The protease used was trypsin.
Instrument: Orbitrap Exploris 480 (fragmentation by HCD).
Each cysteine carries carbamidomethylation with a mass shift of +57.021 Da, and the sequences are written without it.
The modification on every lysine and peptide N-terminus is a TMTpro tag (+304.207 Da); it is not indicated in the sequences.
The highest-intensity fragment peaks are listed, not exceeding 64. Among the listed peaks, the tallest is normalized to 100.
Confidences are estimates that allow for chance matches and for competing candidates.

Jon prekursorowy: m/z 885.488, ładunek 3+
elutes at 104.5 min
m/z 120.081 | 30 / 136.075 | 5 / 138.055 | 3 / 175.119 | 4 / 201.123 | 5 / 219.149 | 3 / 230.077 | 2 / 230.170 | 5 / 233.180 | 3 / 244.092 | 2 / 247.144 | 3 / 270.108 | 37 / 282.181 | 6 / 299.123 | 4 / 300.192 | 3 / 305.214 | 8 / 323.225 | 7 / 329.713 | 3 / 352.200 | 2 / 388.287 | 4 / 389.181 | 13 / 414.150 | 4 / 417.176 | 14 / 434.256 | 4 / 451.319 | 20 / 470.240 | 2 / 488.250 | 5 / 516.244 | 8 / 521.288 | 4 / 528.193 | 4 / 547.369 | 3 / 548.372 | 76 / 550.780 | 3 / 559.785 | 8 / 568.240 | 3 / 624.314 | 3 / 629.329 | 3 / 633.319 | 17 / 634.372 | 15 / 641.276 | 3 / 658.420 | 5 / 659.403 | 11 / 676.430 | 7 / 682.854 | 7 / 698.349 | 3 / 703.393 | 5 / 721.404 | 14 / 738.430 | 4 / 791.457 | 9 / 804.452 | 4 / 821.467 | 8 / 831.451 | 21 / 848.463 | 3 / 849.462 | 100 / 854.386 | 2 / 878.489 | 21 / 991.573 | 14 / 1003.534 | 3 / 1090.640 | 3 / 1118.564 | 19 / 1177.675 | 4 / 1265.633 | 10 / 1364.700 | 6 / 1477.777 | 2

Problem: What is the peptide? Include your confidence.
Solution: ESLSQPGDFVLSVLSDQPK (very high)

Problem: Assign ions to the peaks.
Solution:
- 120.081: immonium F
- 201.123: internal SL
- 219.149: internal FV-CO
- 244.092: internal DQ
- 247.144: internal FV
- 270.108: internal PGD
- 282.181: internal VLS-H2O
- 300.192: internal VLS
- 305.214: whole tag
- 417.176: internal PGDF
- 434.256: b1
- 451.319: y1
- 516.244: internal PGDFV
- 521.288: b2
- 548.372: y2
- 629.329: internal PGDFVL
- 634.372: b3
- 658.420: y3-H2O
- 659.403: y3-NH3
- 676.430: y3
- 703.393: b4-H2O
- 721.404: b4
- 791.457: y4
- 821.467: a5
- 831.451: b5-H2O
- 849.462: b5
- 878.489: y5
- 991.573: y6
- 1003.534: b7
- 1090.640: y7
- 1118.564: b8
- 1177.675: y8
- 1265.633: b9
- 1364.700: b10
- 1477.777: b11

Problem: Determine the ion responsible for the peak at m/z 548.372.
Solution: mz=548.372; ion=y2; description=the last 2 residues (PK), charge 1+

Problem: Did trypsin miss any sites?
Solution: Missed sites: 0.

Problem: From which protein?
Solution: Tyrosine-protein phosphatase non-receptor type 6 (PTPN6, P29350), residues 137 to 155.